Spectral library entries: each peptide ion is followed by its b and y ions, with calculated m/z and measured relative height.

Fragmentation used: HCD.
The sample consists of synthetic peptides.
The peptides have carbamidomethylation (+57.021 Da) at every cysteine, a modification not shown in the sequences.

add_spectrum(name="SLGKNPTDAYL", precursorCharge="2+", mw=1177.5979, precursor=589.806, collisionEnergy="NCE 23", masses=np.array([132.1019, 201.1234, 258.1448, 295.1652, 366.2024, 386.2398, 407.2087, 442.7273, 481.2293, 489.7482, 500.2827, 524.2589, 546.2902, 582.2770, 679.3297, 698.3832, 793.3727, 813.4101, 884.4472, 921.4677, 978.4891, 1047.5105]), heights=np.array([20, 39, 3, 65, 5, 5, 12, 61, 2, 2, 12, 44, 3, 1, 9, 6, 3, 13, 100, 2, 47, 21]), annotation=["y1", "b2", "b3", "y2", "y3", "b4", "b8^2+", "b9^2+", "y4", "y9^2+", "b5", "b10^2+", "y10^2+", "y5", "y6", "b7", "y7", "b8", "b9", "y8", "y9", "b10"])

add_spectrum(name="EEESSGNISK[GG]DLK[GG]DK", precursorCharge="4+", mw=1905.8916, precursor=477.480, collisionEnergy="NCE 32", masses=np.array([147.1128, 259.0925, 262.1397, 366.6980, 388.1351, 449.2405, 475.1671, 478.2512, 487.7669, 504.2776, 531.2829, 587.8250, 617.3617, 619.2206, 644.8464, 673.3571, 716.8732, 732.3887, 733.2635, 974.5266, 1061.5586]), heights=np.array([26, 18, 57, 3, 7, 3, 4, 4, 25, 68, 93, 23, 39, 7, 7, 9, 6, 100, 9, 11, 27]), annotation=["y1", "b2", "y2", "y5^2+", "b3", "y10^3+", "b4", "y11^3+", "y6^2+", "y3", "y7^2+", "y8^2+", "y4", "b6", "y9^2+", "y10^2+", "y11^2+", "y5", "b7", "y6", "y7"])

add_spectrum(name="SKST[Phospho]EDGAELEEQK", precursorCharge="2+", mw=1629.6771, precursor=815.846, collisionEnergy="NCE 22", masses=np.array([147.1128, 216.1343, 275.1714, 303.1663, 404.2140, 484.1803, 533.2566, 613.2229, 646.3406, 728.2498, 775.3832, 856.3084, 903.4418, 985.3510, 1018.4688, 1098.4351, 1147.5114, 1227.4777, 1356.5203, 1415.5574, 1484.5789]), heights=np.array([15, 35, 42, 9, 40, 41, 23, 38, 40, 89, 32, 18, 100, 28, 63, 19, 52, 30, 33, 34, 18]), annotation=["y1", "b2", "y2", "b3", "y3", "b4", "y4", "b5", "y5", "b6", "y6", "b8", "y8", "b9", "y9", "b10", "y10", "b11", "b12", "y12", "b13"])

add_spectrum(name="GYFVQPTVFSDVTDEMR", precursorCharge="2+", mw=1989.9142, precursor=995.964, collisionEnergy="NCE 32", masses=np.array([175.1190, 221.0921, 306.1594, 368.1605, 435.2020, 467.2289, 550.2399, 651.2767, 698.8243, 750.3451, 865.3720, 952.4041, 1099.4724, 1198.5409, 1299.5885, 1396.6414, 1524.6998, 1623.7683]), heights=np.array([5, 14, 7, 44, 9, 8, 2, 3, 2, 12, 4, 11, 21, 5, 6, 100, 9, 4]), annotation=["y1", "b2", "y2", "b3", "y3", "b4", "y9^2+", "y5", "y12^2+", "y6", "y7", "y8", "y9", "y10", "y11", "y12", "y13", "y14"])

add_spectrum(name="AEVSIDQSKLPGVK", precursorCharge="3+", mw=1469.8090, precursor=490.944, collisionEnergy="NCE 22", masses=np.array([201.0870, 300.1554, 400.2554, 486.2797, 542.8217, 586.3377, 635.8719, 700.3932]), heights=np.array([34, 4, 2, 5, 6, 52, 100, 5]), annotation=["b2", "b3", "y4", "y9^2+", "y10^2+", "y11^2+", "y12^2+", "y13^2+"])

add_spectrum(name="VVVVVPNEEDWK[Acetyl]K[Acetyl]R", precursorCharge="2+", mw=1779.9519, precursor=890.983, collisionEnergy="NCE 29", masses=np.array([175.1190, 199.1441, 298.2125, 345.2245, 397.2809, 496.3493, 515.3300, 643.3122, 692.8464, 701.4093, 816.4363, 945.4789, 1074.5215, 1188.5643, 1285.6172, 1384.6855, 1483.7540, 1582.8224]), heights=np.array([2, 25, 52, 2, 47, 5, 2, 26, 6, 8, 3, 4, 3, 4, 100, 15, 6, 2]), annotation=["y1", "b2", "b3", "y2", "b4", "b5", "y3", "y9^2+", "y10^2+", "y4", "y5", "y6", "y7", "y8", "y9", "y10", "y11", "y12"])

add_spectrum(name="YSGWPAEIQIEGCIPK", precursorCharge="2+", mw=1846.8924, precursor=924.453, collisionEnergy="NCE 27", masses=np.array([147.1128, 244.1656, 251.1026, 308.1241, 357.2496, 494.2034, 517.2803, 574.3018, 591.2562, 662.2933, 677.8554, 703.3444, 770.8951, 791.3359, 799.4058, 816.4284, 904.4199, 944.4870, 1032.4785, 1057.5710, 1145.5626, 1186.6136, 1257.6508, 1354.7035, 1597.8043, 1604.7413]), heights=np.array([2, 18, 6, 12, 2, 22, 1, 9, 3, 3, 62, 11, 9, 3, 1, 8, 3, 16, 2, 14, 1, 9, 8, 100, 1, 1]), annotation=["y1", "y2", "b2", "b3", "y3", "b4", "y4", "y5", "b5", "b6", "y12^2+", "y6", "y13^2+", "b7", "y14^2+", "y7", "b8", "y8", "b9", "y9", "b10", "y10", "y11", "y12", "y14", "b14"])

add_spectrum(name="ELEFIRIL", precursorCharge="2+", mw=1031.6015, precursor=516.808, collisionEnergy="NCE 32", masses=np.array([132.1019, 243.1339, 245.1860, 331.2234, 372.1765, 401.2871, 514.3712, 661.4396, 788.4301, 790.4822, 901.5142, 903.5662]), heights=np.array([8, 18, 5, 3, 4, 59, 61, 94, 4, 100, 1, 5]), annotation=["y1", "b2", "y2", "y5^2+", "b3", "y3", "y4", "y5", "b6", "y6", "b7", "y7"])

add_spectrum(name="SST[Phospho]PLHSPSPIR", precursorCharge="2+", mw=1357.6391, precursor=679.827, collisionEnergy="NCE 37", masses=np.array([175.0713, 175.1190, 385.2558, 397.2194, 472.2878, 502.2878, 569.3406, 592.7948, 656.3726, 793.4315, 906.5156, 1003.5684]), heights=np.array([7, 31, 19, 6, 4, 6, 100, 3, 9, 10, 3, 13]), annotation=["b2", "y1", "y3", "y7^2+", "y4", "y9^2+", "y5", "y10^2+", "y6", "y7", "y8", "y9"])

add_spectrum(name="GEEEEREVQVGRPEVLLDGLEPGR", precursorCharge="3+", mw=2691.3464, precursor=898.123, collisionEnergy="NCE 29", masses=np.array([175.1190, 187.0713, 316.1139, 329.1932, 458.2358, 628.3413, 699.8340, 730.3002, 743.3682, 754.4150, 803.9492, 812.8817, 856.4523, 859.3428, 862.4159, 867.9785, 917.5127, 918.9579, 958.4113, 969.5364, 975.5000, 982.0340, 1033.0134, 1061.5242, 1068.6047, 1086.4698, 1118.0662, 1182.5875, 1185.5382, 1259.6246, 1294.7002]), heights=np.array([13, 5, 3, 81, 4, 88, 42, 3, 8, 7, 3, 16, 11, 6, 4, 8, 13, 5, 4, 11, 4, 10, 100, 9, 9, 7, 8, 69, 5, 9, 27]), annotation=["y1", "b2", "b3", "y3", "y4", "y6", "b12^2+", "b6", "y7", "y14^2+", "y15^2+", "b14^2+", "y8", "b7", "b15^2+", "y16^2+", "y17^2+", "b16^2+", "b8", "y9", "b17^2+", "y18^2+", "b18^2+", "b19^2+", "y10", "b9", "b20^2+", "b21^2+", "b10", "b23^2+", "y12"])

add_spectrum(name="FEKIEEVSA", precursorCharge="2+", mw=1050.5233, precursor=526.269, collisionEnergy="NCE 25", masses=np.array([177.0870, 276.1554, 277.1183, 388.6949, 405.2133, 438.2291, 481.7451, 518.2973, 534.2406, 647.3399, 775.4196, 776.3825, 875.4509, 904.4622, 962.4829]), heights=np.array([100, 5, 9, 6, 4, 13, 27, 4, 1, 7, 11, 27, 52, 2, 5]), annotation=["y2", "y3", "b2", "b6^2+", "b3", "b7^2+", "b8^2+", "b4", "y5", "b5", "y7", "b6", "b7", "y8", "b8"])

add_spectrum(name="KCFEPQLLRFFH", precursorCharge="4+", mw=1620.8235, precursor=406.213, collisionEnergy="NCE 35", masses=np.array([156.0768, 289.1329, 303.1452, 303.6610, 353.2029, 360.2030, 416.7451, 436.2013, 450.2136, 480.7743, 529.3007, 565.2439, 606.3147, 719.3987, 832.4828, 960.5414]), heights=np.array([100, 14, 9, 1, 8, 9, 24, 33, 4, 8, 12, 8, 8, 13, 13, 6]), annotation=["y1", "b2", "y2", "y4^2+", "y8^3+", "y5^2+", "y6^2+", "b3", "y3", "y7^2+", "y8^2+", "b4", "y4", "y5", "y6", "y7"])

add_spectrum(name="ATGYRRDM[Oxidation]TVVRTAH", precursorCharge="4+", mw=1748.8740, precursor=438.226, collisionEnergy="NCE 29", masses=np.array([156.0768, 341.7034, 410.7067, 508.5964, 526.6037, 532.2755, 560.2863]), heights=np.array([100, 20, 60, 20, 20, 80, 20]), annotation=["y1", "y6^2+", "b7^2+", "b13^3+", "y13^3+", "b14^3+", "y14^3+"])

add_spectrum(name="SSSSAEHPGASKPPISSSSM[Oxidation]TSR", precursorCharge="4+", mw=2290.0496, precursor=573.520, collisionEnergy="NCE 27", masses=np.array([175.0713, 535.9349, 536.5935, 581.6212, 583.2795, 624.6354, 648.3145, 677.3251, 706.3358, 717.3546, 735.3464, 754.8723, 803.3987, 804.3867, 858.3622, 1068.4990, 1165.5518]), heights=np.array([18, 10, 2, 3, 10, 2, 13, 32, 100, 1, 14, 3, 21, 4, 3, 2, 2]), annotation=["b2", "y16^3+", "b17^3+", "y17^3+", "y11^2+", "y18^3+", "y19^3+", "y20^3+", "y21^3+", "b15^2+", "y22^3+", "y15^2+", "y16^2+", "b17^2+", "y8", "y10", "y11"])